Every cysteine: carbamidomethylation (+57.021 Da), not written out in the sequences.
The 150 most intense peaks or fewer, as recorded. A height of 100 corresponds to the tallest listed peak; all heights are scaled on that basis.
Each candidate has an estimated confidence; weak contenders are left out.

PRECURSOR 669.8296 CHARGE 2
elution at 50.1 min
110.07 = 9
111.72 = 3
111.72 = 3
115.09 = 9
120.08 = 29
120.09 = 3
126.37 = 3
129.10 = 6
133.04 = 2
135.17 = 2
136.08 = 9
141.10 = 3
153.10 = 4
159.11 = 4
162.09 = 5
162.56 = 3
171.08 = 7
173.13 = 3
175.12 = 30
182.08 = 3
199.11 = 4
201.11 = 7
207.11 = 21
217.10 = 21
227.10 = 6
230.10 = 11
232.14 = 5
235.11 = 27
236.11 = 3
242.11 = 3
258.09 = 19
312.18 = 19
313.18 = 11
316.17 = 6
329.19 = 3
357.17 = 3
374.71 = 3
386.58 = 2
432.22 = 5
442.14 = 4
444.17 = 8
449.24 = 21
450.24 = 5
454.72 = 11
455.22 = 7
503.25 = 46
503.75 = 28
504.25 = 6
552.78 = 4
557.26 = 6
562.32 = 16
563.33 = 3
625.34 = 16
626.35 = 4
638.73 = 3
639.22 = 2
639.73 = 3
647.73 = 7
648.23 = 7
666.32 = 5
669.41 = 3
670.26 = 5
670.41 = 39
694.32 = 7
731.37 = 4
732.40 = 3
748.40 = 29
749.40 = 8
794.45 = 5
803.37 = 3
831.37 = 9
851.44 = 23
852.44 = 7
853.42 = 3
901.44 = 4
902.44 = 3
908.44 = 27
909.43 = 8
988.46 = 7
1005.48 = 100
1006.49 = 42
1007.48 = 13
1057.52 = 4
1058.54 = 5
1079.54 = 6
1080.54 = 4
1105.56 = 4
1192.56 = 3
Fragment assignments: y1 +R at 175.12, y2 +H at 312.18, y3 +H at 449.24, y4 +L at 562.32, y5 +W at 748.40, y6 +C at 908.44, y6^2 at 454.72, y7 +P at 1005.48, y7^2 at 503.25, y8^2 +V at 552.78, b2 +FS at 235.11, y5-17 at 731.37, y7-17 at 988.46, b2-18 at 217.10, b3-18 at 316.17, a2 at 207.11, int. PC-28 at 230.10, int. PC at 258.09, int. PCW at 444.17, int. PCWL at 557.26, int. PCWLH at 694.32, int. PCWLHH at 831.37, H immonium at 110.07, F immonium at 120.08, C(cam) immonium at 133.04, b2 M+1 at 236.11, y3 M+1 at 450.24, y6^2 M+1 at 455.22, y7^2 M+1 at 503.75, y7^2 M+2 at 504.25, y4 M+1 at 563.33, y5 M+1 at 749.40, y6 M+1 at 909.43, y7 M+1 at 1006.49, y7 M+2 at 1007.48
Rank 1: FSVPCWLHHR
Estimated confidence: 99%
Close rivals: none found
Mods: only the fixed ones | Monoisotopic mass: 1337.6451 Da | Cleavages seen: 8 of 9 | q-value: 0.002 | Source protein: Napsin-A (NAPSA, O96009) | Protein positions: 112-121 | Species: Homo sapiens | Observed mass: 1337.645 Da | Cleavage: one end was not made by the enzyme | Residues whose order the peaks leave open: F1-S2

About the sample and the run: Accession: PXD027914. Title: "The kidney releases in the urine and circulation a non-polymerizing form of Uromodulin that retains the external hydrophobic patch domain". Species sampled: Homo sapiens. Sample conditions: material: urine; method: Orbitrap Exploris 480, FAIMS 3 compensation voltages, 180 min gradient. Enzyme: trypsin. Frag. method: HCD.